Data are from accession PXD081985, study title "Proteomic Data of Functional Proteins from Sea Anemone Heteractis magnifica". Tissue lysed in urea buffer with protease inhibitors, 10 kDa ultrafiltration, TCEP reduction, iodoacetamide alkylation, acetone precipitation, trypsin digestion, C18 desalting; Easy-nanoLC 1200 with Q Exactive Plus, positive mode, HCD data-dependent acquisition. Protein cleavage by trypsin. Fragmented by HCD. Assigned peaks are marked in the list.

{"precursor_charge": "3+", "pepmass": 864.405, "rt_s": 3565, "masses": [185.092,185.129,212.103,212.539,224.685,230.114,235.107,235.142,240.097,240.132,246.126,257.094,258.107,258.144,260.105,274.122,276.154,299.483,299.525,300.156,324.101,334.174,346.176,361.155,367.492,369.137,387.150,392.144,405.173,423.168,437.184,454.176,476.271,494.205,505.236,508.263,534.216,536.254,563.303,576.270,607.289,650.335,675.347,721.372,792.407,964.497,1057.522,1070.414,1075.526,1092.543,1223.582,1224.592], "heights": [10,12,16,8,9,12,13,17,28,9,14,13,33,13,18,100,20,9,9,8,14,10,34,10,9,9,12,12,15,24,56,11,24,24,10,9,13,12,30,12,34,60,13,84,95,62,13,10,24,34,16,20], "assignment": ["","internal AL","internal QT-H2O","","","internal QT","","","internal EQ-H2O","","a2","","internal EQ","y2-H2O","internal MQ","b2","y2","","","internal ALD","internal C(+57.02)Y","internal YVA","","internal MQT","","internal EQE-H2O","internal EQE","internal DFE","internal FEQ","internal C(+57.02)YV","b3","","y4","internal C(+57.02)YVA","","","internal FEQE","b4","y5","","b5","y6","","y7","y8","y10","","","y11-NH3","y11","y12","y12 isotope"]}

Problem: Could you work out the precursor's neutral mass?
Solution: A neutral mass of 2590.193 Da follows from (m/z − 1.00728) × 3.

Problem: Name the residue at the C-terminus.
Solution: Lysine, written K.

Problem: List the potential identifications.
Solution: LC(+57.02)YVALDFEQEMQTAAASSSLEK [99%]

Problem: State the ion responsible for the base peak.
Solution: The ion b2 gives the peak at m/z 274.122; it corresponds to the first 2 residues (LC), charge 1+.

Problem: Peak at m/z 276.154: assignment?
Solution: The signal at m/z 276.154 corresponds to y2, namely the last 2 residues (EK), charge 1+.

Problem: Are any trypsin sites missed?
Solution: Missed sites: 0.

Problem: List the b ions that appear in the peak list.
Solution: b2, b3, b4 and b5.